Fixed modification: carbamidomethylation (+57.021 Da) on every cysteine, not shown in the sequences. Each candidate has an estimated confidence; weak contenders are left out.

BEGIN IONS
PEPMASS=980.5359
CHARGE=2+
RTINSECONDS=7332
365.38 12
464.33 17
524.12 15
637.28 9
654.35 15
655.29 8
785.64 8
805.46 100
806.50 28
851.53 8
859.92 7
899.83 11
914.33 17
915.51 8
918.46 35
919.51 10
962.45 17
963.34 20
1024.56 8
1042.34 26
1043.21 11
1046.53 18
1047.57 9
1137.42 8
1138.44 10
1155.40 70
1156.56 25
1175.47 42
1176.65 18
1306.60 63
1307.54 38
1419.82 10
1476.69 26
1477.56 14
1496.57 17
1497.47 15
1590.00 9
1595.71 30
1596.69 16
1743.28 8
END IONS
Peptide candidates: {"LQELGIMEQIPMIVFAK": "very high"}
Elemental formula: C90H150N20O24S2 | Calculated monoisotopic mass: 1959.0573 Da | Precursor mass error: -0.0 ppm | Explained intensity: 91% | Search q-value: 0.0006 | Neutral mass: 1959.057 Da
Labelled peaks: 365.38: y3; 464.33: y4; 524.12: b5-NH3; 637.28: b6-NH3; 654.35: b6; 655.29: b6 isotope; 805.46: y7; 806.50: y7 isotope; 859.92: y15++; 914.33: b8; 915.51: b8 isotope; 918.46: y8; 919.51: y8 isotope; 1024.56: b9-H2O; 1042.34: b9; 1043.21: b9 isotope; 1046.53: y9; 1047.57: y9 isotope; 1137.42: b10-H2O; 1138.44: b10-NH3; 1155.40: b10; 1156.56: b10 isotope; 1175.47: y10; 1176.65: y10 isotope; 1306.60: y11; 1307.54: y11 isotope; 1419.82: y12; 1476.69: y13; 1477.56: y13 isotope; 1496.57: b13; 1497.47: b13 isotope; 1590.00: y14; 1595.71: b14; 1596.69: b14 isotope

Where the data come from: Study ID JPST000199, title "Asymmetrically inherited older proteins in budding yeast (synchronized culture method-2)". Source species: Saccharomyces cerevisiae. The sample: run type: fraction series; material: mother cells; time: one synchronized cell cycle from virgin G1 cells; fraction: 4. Proteolysis: trypsin. Note that the instrument was LTQ Orbitrap. The fragment scans are low resolution (about ±0.5 m/z).